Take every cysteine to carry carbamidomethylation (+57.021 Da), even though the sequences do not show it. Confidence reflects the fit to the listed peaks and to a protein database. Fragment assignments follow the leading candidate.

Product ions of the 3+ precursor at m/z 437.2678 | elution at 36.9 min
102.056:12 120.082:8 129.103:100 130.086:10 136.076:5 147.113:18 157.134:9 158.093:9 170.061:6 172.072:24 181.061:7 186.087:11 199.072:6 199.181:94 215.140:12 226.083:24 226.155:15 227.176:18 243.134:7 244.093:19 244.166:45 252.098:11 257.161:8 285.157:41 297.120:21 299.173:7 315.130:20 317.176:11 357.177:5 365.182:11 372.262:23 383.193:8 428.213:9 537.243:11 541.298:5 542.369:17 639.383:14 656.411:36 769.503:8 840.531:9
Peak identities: y(1) +K at 147.11 | y(2) +P at 244.17 | y(3) +K at 372.26 | y(5) +GI at 542.37 | y(6) +N at 656.41 | y(7) +I at 769.50 | y(8) +A at 840.53 | b(2) +LI at 227.18 | b(5) +ENA at 541.30 | y(1)-H2O at 129.10 | y(1)-NH3 at 130.09 | y(2)-H2O at 226.16 | y(6)-NH3 at 639.38 | a(2) at 199.18 | internal NA-CO at 158.09 | internal NG at 172.07 | internal NA at 186.09 | internal IE-CO at 215.14 | internal EN-H2O at 226.08 | internal IE at 243.13 | internal EN at 244.09 | internal ING at 285.16 | internal ENA-H2O at 297.12 | internal NAI at 299.17 | internal ENA at 315.13 | internal IEN at 357.18 | internal IENA at 428.21 | imm. E at 102.06
Sequence: LIENAINGIKPK
Probability correct: 0.99
Formula: C59H104N16O17 | Precursor error: +3.8 ppm | Explained intensity: 86% | Bonds covered: 8 of 11 | Order taken from the database: E3-N4, G8-I9

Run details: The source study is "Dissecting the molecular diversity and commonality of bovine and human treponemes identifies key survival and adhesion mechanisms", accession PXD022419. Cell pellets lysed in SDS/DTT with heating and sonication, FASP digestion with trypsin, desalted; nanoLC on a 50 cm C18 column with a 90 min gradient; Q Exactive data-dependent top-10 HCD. Conditions of this sample: material: cell pellet. Peptides were generated by digestion with trypsin. Data acquired on Q Exactive.